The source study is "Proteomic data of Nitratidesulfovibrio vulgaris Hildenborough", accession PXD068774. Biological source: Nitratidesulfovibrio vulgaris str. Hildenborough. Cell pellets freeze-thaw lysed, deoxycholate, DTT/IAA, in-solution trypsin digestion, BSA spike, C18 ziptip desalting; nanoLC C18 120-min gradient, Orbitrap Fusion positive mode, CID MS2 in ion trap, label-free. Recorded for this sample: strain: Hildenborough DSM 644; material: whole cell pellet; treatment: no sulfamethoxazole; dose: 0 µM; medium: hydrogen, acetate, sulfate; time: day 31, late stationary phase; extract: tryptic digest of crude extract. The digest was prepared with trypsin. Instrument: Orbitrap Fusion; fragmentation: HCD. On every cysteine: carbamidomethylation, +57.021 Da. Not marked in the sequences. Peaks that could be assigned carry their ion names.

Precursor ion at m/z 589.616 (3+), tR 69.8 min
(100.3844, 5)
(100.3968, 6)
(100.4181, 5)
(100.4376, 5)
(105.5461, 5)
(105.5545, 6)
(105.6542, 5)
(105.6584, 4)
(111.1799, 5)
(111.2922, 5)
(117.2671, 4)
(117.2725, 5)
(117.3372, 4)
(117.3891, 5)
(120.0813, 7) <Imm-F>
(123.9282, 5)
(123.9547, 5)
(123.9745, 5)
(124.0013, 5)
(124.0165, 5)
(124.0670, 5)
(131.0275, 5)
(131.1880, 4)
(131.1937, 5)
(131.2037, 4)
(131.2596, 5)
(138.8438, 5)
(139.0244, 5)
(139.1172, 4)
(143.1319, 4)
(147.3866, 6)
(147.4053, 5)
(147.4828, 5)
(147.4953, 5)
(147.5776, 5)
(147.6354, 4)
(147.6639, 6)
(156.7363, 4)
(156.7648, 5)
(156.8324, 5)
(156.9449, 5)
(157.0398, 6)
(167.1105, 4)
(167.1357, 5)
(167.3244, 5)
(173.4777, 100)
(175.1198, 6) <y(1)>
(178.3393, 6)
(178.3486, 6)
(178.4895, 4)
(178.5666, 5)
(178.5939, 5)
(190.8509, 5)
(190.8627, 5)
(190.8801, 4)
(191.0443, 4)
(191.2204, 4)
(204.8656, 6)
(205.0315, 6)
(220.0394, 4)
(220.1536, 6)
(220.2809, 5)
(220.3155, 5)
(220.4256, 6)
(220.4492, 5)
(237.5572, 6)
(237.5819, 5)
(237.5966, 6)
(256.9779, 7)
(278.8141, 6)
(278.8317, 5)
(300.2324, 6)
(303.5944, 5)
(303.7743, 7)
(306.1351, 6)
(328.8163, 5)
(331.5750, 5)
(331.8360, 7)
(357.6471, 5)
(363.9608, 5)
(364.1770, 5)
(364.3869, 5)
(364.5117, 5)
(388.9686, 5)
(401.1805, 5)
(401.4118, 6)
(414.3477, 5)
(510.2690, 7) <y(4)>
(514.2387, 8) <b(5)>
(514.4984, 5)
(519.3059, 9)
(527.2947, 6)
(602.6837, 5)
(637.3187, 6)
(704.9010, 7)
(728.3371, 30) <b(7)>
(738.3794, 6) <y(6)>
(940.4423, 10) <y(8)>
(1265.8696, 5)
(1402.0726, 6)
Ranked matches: {"RDGQGVDVSDDISTFR": "90%"}
Chemical formula: C72H115N23O29
Matched intensity: 11%
Backbone bonds with an ion: 6 of 15
Protein match: Methyl-accepting chemotaxis protein (DVU_0935, Q72DJ4)
Protein positions: 169-184
Stretches of unproven order: R1-G5, V6-D7, S9-D10, D11-I12, S13-F15